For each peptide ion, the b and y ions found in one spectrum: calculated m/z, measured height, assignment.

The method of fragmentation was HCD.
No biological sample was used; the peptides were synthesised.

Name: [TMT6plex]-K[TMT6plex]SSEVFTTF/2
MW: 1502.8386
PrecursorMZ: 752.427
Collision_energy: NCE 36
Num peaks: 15
166.086 9 y1
267.134 15 y2
368.182 1 y3
445.771 100 b4²⁺
495.305 77 b5²⁺
568.839 65 b6²⁺
587.428 7 b1
619.363 33 b7²⁺
669.887 7 b8²⁺
674.460 2 b2
761.492 3 b3
890.535 34 b4
989.603 22 b5
1136.672 13 b6
1237.719 3 b7

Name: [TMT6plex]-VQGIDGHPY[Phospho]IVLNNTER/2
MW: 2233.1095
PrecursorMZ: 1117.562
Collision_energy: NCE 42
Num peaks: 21
175.119 63 y1
304.162 16 y2
329.239 100 b1
405.209 11 y3
457.297 83 b2
514.319 73 b3
517.285 7 b8²⁺
519.252 18 y4
627.403 24 b4
633.295 22 y5
638.800 27 b9²⁺
695.342 5 b10²⁺
742.430 89 b5
744.876 6 b11²⁺
746.379 22 y6
799.451 47 b6
845.448 15 y7
936.510 37 b7
958.532 11 y8
1298.614 22 y10
1492.694 10 y12

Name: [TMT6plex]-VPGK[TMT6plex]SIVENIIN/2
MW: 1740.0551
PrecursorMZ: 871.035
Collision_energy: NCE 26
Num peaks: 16
246.145 2 y2
329.239 25 b1
520.847 2 b6²⁺
570.381 7 b7²⁺
634.903 10 b8²⁺
691.924 30 b9²⁺
706.919 9 y11²⁺
748.466 84 b10²⁺
805.008 100 b11²⁺
840.571 1 b4
1040.687 2 b6
1139.755 3 b7
1268.798 2 b8
1382.841 2 b9
1412.831 23 y11
1495.925 2 b10

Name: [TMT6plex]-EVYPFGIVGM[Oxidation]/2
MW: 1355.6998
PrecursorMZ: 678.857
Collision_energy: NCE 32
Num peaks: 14
166.053 35 y1
223.075 51 y2
322.143 20 y3
359.213 5 b1
435.227 1 y4
458.281 14 b2
621.345 55 b3
718.397 3 b4
736.370 2 y7
865.466 14 b5
922.487 100 b6
1035.571 64 b7
1134.640 27 b8
1191.661 8 b9

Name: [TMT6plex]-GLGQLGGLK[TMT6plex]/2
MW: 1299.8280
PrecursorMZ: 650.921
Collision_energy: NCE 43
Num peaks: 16
287.192 100 b1
376.276 95 y1
400.276 46 b2
457.297 51 b3
489.360 17 y2
546.381 24 y3
585.356 91 b4
603.403 61 y4
698.440 25 b5
716.487 27 y5
755.461 19 b6
812.483 25 b7
844.545 4 y6
901.567 15 y7
925.567 9 b8
1014.651 3 y8

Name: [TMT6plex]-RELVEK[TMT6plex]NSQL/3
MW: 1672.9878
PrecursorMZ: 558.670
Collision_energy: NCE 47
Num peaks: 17
132.102 51 y1
193.639 51 b1²⁺
258.161 100 b2²⁺
260.160 7 y2
314.703 40 b3²⁺
364.237 18 b4²⁺
386.271 44 b1
428.758 67 b5²⁺
515.314 64 b2
628.398 29 b3
664.409 38 b7²⁺
707.925 16 b8²⁺
727.466 29 b4
818.493 11 y5
856.509 76 b5
947.536 7 y6
1046.604 7 y7

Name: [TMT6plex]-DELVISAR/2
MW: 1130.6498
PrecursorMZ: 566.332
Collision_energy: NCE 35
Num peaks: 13
175.119 90 y1
246.156 9 y2
333.188 10 y3
345.197 37 b1
474.240 38 b2
545.341 14 y5
587.324 72 b3
658.425 27 y6
686.392 100 b4
787.467 35 y7
799.476 35 b5
886.508 21 b6
957.545 10 b7

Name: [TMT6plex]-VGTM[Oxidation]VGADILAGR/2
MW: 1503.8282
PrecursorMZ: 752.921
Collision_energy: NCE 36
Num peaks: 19
175.119 23 y1
232.140 8 y2
303.178 8 y3
329.239 43 b1
386.260 16 b2
416.262 8 y4
487.308 18 b3
529.346 100 y5
634.343 9 b4
644.373 4 y6
715.410 4 y7
733.412 4 b5
772.431 16 y8
790.433 2 b6
861.470 2 b7
871.500 10 y9
976.497 13 b8
1089.581 2 b9
1176.604 3 y12

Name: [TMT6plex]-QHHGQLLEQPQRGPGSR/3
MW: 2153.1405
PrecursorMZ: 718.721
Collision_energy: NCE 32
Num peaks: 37
175.119 49 y1
262.151 4 y2
316.677 12 b3²⁺
345.188 28 b4²⁺
358.229 69 b1
409.217 100 b5²⁺
416.225 16 y4
427.733 14 y8²⁺
465.759 59 b6²⁺
473.247 41 y5
491.762 54 y9²⁺
495.288 74 b2
522.301 21 b7²⁺
556.284 3 y10²⁺
586.822 20 b8²⁺
612.826 6 y11²⁺
632.347 28 b3
650.852 16 b9²⁺
669.368 10 y12²⁺
689.368 11 b4
699.378 4 b10²⁺
733.397 9 y13²⁺
761.908 58 y14²⁺
763.407 5 b11²⁺
817.427 12 b5
830.437 62 y15²⁺
841.458 6 b12²⁺
854.459 13 y8
869.969 8 b13²⁺
898.967 57 y16²⁺
930.511 9 b6
982.518 18 y9
990.522 33 b16²⁺
1043.595 6 b7
1111.560 6 y10
1172.637 20 b8
1300.696 8 b9

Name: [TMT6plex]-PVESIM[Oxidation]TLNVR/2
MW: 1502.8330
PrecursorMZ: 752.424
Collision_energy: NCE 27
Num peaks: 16
175.119 100 y1
274.187 16 y2
388.230 21 y3
426.291 68 b2
501.314 21 y4
555.334 84 b3
602.362 21 y5
642.366 26 b4
749.397 16 y6
755.450 53 b5
902.485 21 b6
949.514 32 y8
1003.533 21 b7
1078.556 16 y9
1116.617 11 b8
1329.729 26 b10

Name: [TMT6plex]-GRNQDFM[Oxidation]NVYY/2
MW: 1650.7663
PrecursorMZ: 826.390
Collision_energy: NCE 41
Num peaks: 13
182.081 9 y1
287.192 4 b1
345.145 9 y2
400.714 100 b5²⁺
443.293 5 b2
474.248 26 b6²⁺
547.766 11 b7²⁺
557.336 8 b3
604.788 10 b8²⁺
685.394 5 b4
800.421 35 b5
947.490 9 b6
1208.568 1 b8

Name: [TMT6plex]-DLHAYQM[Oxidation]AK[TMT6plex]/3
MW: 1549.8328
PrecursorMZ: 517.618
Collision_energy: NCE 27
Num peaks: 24
297.678 10 y3²⁺
298.174 63 b3²⁺
333.692 100 b4²⁺
345.197 14 b1
361.707 25 y4²⁺
376.276 34 y1
415.224 53 b5²⁺
443.239 21 y5²⁺
447.313 57 y2
458.281 11 b2
478.757 14 y6²⁺
479.253 99 b6²⁺
547.287 2 y7²⁺
552.771 39 b7²⁺
588.289 10 b8²⁺
594.348 40 y3
595.340 39 b3
603.829 7 y8²⁺
666.377 28 b4
722.407 17 y4
829.441 12 b5
885.470 5 y5
956.507 2 y6
957.499 3 b6

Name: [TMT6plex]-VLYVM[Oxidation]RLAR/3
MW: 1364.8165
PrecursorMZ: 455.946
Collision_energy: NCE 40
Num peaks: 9
175.119 47 y1
246.156 12 y2
258.174 8 y4²⁺
329.239 57 b1
359.240 20 y3
442.323 100 b2
515.341 4 y4
605.386 62 b3
704.454 12 b4